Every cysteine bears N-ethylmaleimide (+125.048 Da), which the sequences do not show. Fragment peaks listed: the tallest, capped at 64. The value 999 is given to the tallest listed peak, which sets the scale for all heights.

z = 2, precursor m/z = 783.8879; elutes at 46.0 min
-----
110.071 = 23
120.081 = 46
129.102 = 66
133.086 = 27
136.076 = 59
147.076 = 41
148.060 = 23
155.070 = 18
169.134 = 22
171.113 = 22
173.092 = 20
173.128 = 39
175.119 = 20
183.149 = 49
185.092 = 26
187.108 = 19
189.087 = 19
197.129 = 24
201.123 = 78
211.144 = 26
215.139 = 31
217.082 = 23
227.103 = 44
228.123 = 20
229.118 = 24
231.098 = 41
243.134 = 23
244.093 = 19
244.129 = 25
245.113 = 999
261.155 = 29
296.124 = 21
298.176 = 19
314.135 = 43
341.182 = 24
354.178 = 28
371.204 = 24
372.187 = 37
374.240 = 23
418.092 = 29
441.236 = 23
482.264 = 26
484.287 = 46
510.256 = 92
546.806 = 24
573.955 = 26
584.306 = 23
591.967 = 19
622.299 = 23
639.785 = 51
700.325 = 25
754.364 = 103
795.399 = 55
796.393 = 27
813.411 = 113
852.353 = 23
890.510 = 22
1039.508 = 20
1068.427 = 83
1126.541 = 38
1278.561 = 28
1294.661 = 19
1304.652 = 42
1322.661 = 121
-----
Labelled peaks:
| m/z | ion |
|---|---|
| 148.060 | y1 +E |
| 245.113 | y2 +P |
| 441.236 | y4 +PV |
| 754.364 | y7 +PES |
| 700.325 | b5 |
| 813.411 | b6 +L |
| 1039.508 | b8 +PE |
| 1126.541 | b9 +S |
| 1322.661 | b11 +PV |
| 227.103 | y2-H2O |
| 510.256 | y5-H2O |
| 795.399 | b6-H2O |
| 796.393 | b6-NH3 |
| 1304.652 | b11-H2O |
| 173.092 | a2 |
| 1294.661 | a11 |
| 169.134 | int. PV-CO |
| 183.149 | int. LP-CO |
| 185.092 | int. SP |
| 189.087 | int. ES-CO |
| 197.129 | int. PV |
| 211.144 | int. LP |
| 217.082 | int. ES |
| 296.124 | int. PES-H2O |
| 314.135 | int. PES |
| 354.178 | int. EK(+114.04)-H2O |
| 371.204 | int. K(+114.04)Q |
| 372.187 | int. EK(+114.04) |
| 484.287 | int. K(+114.04)QL |
What it could be:
* EAEK(+114.04)QLPESPVPE (confidence 0.99)
Monoisotopic mass: 1565.7573 Da
Precursor mass error: +2.5 ppm
Share of listed intensity explained: 66%
Bond coverage: 6 of 12
Protein's organism: Caenorhabditis elegans

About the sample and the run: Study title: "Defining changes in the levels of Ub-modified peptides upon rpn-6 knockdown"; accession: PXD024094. Sample source (organism): Caenorhabditis elegans. Sample details: material: whole worms; genotype: wild type; time: day 5 of adulthood; extract: diGly (K-ε-GG) peptide enrichment; treatment: rpn-6 RNAi. Digested with trypsin. Peptides were fragmented with HCD and the spectra were recorded on Q Exactive HF.